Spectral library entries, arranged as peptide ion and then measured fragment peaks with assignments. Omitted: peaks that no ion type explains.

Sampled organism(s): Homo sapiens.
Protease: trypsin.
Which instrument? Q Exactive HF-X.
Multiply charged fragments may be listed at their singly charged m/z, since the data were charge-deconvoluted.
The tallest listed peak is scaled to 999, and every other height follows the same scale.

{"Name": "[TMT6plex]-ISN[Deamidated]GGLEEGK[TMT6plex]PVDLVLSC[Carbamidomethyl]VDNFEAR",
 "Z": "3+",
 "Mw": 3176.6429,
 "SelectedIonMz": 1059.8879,
 "peak_mz": [120.08, 158.09, 175.12, 230.17, 246.16, 312.16, 315.26, 343.25, 430.29, 545.31, 619.28, 636.31, 751.34, 772.44, 901.49, 1030.53, 1097.47, 1210.55, 1309.62, 1416.81, 1422.70, 1444.81, 1537.73, 1612.93, 1640.93, 1733.85, 1755.95, 1869.04, 1968.11, 2081.19, 2148.13, 2277.18, 2542.34, 2633.34, 2835.40, 3177.65],
 "I": [59, 39, 189, 999, 235, 46, 189, 240, 134, 904, 40, 423, 44, 40, 76, 53, 126, 134, 87, 126, 286, 405, 79, 40, 64, 294, 446, 144, 152, 59, 103, 50, 56, 386, 77, 893],
 "assignment": ["imm. F", "y1-NH3+", "y1+", "intact tag", "y2+", "PVD internal", "a1+", "b1+", "b2+", "b3+", "y5-NH3+", "y5+", "y6+", "b6+", "b7+", "b8+", "y9+", "y10+", "y11+", "a10+", "y12+", "b10+", "y13+", "a12+", "b12+", "y15+", "b13+", "b14+", "b15+", "b16+", "y17+", "y18+", "b20+", "y22+", "y24+", "precursor+"]}
Certainty: 99%

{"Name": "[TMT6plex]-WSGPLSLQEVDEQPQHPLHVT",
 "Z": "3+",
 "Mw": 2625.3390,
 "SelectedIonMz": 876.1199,
 "peak_mz": [101.07, 110.07, 201.12, 230.17, 329.18, 348.20, 356.19, 363.18, 416.25, 447.27, 503.28, 560.30, 566.33, 685.38, 710.37, 742.45, 770.44, 829.48, 839.46, 857.47, 928.50, 952.55, 970.56, 1098.62, 1227.66],
 "I": [282, 567, 187, 482, 282, 374, 255, 197, 339, 173, 184, 582, 307, 99, 141, 301, 555, 144, 694, 999, 253, 216, 302, 137, 238],
 "assignment": ["imm. Q", "imm. H", "y2-H2O+", "intact tag", "SLQ internal", "HPL internal", "y3+", "PQH internal", "b1+", "PLHV internal", "b2+", "b3+", "y5+", "y6-H2O+", "PQHPLH internal", "a5+", "b5+", "a6+", "b6-H2O+", "b6+", "y8+", "b7-H2O+", "b7+", "b8+", "b9+"]}
Certainty: 99%

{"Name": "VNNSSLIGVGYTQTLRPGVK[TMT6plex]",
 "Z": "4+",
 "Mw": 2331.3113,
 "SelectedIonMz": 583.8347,
 "peak_mz": [136.08, 157.10, 171.11, 201.12, 214.12, 229.09, 230.11, 230.17, 376.28, 555.85, 629.42, 785.52, 898.60, 999.65, 1127.71, 1210.75, 1228.76, 1391.82, 1430.83, 1448.84, 1547.91, 1586.92, 1604.94],
 "I": [519, 63, 58, 70, 122, 104, 72, 510, 590, 60, 380, 90, 122, 341, 361, 67, 620, 271, 150, 999, 95, 90, 340],
 "assignment": ["imm. Y", "GV internal", "IG internal", "SL internal", "b2+", "NN internal", "TQ internal", "intact tag", "y1+", "y8-NH3++", "y4+", "y5+", "y6+", "y7+", "y8+", "y9-H2O+", "y9+", "y10+", "y11-H2O+", "y11+", "y12+", "y13-H2O+", "y13+"]}
Certainty: 99%